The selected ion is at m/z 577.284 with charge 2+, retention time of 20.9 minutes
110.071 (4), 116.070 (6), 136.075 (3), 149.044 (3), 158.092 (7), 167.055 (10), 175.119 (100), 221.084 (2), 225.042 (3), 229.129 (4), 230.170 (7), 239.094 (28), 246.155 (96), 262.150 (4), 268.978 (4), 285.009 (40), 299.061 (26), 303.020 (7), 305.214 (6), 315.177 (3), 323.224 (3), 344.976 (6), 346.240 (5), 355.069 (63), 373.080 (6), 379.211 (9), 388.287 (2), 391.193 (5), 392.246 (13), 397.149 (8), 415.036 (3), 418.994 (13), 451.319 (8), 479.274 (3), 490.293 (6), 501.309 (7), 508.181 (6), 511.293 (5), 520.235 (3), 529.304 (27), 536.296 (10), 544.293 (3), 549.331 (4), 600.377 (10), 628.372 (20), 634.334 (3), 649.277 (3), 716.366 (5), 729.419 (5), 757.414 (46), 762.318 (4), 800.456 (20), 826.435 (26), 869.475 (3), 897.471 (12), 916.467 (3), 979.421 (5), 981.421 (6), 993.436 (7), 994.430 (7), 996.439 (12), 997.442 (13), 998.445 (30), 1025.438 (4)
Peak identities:
| m/z | ion |
|---|---|
| 110.07 | H immonium |
| 158.09 | y1-NH3 |
| 175.12 | y1 |
| 229.13 | y2-NH3 |
| 246.16 | y2 |
| 305.21 | intact tag |
| 379.21 | b4^2 |
| 392.25 | b1 |
| 397.15 | y3 |
| 501.31 | a2 |
| 508.18 | y4-H2O |
| 511.29 | b2-H2O |
| 529.30 | b2 |
| 600.38 | a3 |
| 628.37 | b3 |
| 729.42 | a4 |
| 757.41 | b4 |
| 762.32 | y6 |
Candidate: (+304.21)-SHVEC(+47.98)AR
Probability: 90%
Modifications: a TMTpro tag on the N-terminus and trioxidation on C5
Share of listed intensity explained: 46%
Protein match: WD40 repeat-containing protein SMU1 (Smu1, Q3UKJ7)
Position in protein: 215-221
Taxon: Mus musculus

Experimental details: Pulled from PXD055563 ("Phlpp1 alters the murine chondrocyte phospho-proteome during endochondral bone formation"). Source species: Mus musculus. Conditions of this sample: material: chondrocytes; extract: total protein (unenriched); fraction: 10. Protease: trypsin. Data acquired on Orbitrap Fusion Lumos.